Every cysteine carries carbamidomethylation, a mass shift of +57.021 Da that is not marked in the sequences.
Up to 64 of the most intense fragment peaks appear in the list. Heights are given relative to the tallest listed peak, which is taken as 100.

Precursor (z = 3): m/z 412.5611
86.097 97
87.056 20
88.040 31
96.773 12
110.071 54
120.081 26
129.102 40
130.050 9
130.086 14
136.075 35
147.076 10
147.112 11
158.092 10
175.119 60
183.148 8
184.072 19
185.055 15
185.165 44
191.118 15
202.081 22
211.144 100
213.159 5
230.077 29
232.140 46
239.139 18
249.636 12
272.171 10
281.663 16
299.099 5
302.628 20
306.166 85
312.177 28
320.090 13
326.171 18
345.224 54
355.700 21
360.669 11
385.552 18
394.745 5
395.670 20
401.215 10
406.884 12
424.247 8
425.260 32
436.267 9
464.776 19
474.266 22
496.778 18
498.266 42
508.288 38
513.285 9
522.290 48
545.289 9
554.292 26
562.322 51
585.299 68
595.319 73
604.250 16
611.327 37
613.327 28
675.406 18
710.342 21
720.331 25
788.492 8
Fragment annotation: 86.10 L/I immonium, 175.12 y1, 110.07 H immonium, 562.32 y4, 522.29 y9-CH4SO²⁺, 425.26 y3, 312.18 y2, 554.29 y9²⁺, 464.78 y8-CH4SO²⁺, 675.41 y5, 496.78 y8²⁺, 281.66 y4²⁺, 320.09 int N(+0.98)GM(+15.99), 406.88 p-NH3³⁺, 158.09 y1-NH3, 545.29 y4-NH3, 788.49 y6, 394.75 y6²⁺
Top candidate: KN(+0.98)GM(+15.99)LLHIHR
Confidence in the match: confident
Not ruled out: none in contention
Formula: C53H90N18O14S; Error: +0.8 ppm; Cleavages seen: 8 of 9; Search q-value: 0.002; Neutral mass: 1234.661 Da

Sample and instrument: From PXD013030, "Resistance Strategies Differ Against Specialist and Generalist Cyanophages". Digested with trypsin. Acquired on Q Exactive with HCD.